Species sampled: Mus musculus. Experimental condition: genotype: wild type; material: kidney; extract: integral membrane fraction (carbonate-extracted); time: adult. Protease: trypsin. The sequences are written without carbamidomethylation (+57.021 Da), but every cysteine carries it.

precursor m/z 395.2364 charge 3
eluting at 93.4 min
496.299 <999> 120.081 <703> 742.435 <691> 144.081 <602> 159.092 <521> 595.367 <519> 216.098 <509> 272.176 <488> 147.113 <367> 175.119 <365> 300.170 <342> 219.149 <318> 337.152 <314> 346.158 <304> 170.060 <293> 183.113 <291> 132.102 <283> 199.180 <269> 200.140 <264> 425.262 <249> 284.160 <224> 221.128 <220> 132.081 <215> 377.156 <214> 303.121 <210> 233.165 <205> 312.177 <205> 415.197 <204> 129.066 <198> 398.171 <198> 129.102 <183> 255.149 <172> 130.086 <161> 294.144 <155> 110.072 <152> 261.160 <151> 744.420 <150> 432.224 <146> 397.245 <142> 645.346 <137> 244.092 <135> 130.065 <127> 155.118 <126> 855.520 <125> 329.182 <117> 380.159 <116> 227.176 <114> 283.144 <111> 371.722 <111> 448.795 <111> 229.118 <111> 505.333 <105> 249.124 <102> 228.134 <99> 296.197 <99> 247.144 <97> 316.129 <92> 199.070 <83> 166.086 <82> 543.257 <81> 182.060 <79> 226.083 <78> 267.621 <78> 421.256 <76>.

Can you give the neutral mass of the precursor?
Mass (neutral) 1182.687 Da, computed as (m/z − 1.00728) × 3.

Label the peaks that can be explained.
110.072 (imm(H)); 120.081 (imm(F)); 175.119 (y1); 199.070 (b2-NH3); 216.098 (b2); 312.177 (y2); 329.182 (b3); 371.722 (y6 2+); 421.256 (int. VAIH); 425.262 (y3); 496.299 (y4); 595.367 (y5); 742.435 (y6); 855.520 (y7)

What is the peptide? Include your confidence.
TNIIFVAIHR
Probability: 99%

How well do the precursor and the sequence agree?
Since the calculated m/z is 395.2364, the error works out to 0.0 ppm.

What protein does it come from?
Metalloreductase STEAP2 (Steap2, Q8BWB6), residues 85 to 94.

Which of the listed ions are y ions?
y1, y2, y3, y4, y5, y6 and y7.